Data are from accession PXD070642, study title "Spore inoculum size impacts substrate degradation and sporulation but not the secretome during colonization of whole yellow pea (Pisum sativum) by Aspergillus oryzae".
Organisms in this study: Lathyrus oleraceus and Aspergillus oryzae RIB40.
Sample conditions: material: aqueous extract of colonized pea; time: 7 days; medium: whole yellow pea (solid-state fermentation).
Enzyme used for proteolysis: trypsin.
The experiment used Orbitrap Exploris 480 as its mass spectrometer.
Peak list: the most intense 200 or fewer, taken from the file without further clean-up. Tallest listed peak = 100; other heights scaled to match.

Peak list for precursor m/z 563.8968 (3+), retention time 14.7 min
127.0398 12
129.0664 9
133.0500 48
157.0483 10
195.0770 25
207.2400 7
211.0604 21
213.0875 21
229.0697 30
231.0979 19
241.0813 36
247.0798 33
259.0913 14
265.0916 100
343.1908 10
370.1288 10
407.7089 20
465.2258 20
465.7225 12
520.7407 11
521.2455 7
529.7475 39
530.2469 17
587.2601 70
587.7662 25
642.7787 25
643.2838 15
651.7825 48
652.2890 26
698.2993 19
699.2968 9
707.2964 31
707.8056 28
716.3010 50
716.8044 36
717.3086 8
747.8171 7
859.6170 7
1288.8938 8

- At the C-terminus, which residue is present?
  Arginine, i.e. R.

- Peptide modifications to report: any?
  None.

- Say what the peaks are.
  y5++ 343.1908, y6++ +E 407.7089, y7++ +D 465.2258, y8++ +E 529.7475, y9++ +D 587.2601, y10++ +E 651.7825, y11++ +E 716.3010, b2 +EE 259.0913, y8-H2O++ 520.7407, y10-H2O++ 642.7787, y11-H2O++ 707.2964, b2-H2O 241.0813, b3-H2O 370.1288, a2 231.0979, y8-H2O++ M+1 521.2455, y8++ M+1 530.2469, y9++ M+1 587.7662, y10-H2O++ M+1 643.2838, y10++ M+1 652.2890, y11++ M+1 716.8044, y11++ M+2 717.3086

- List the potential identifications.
  EEEEDEDEERQPR (confident, 99%)

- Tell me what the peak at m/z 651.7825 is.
  m/z 651.7825 corresponds to y10++, i.e. the last 10 residues (EDEDEERQPR), charge 2+.

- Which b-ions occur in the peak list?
  b2.

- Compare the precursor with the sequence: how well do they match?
  Calculated m/z: 563.8993; error: -4.5 ppm.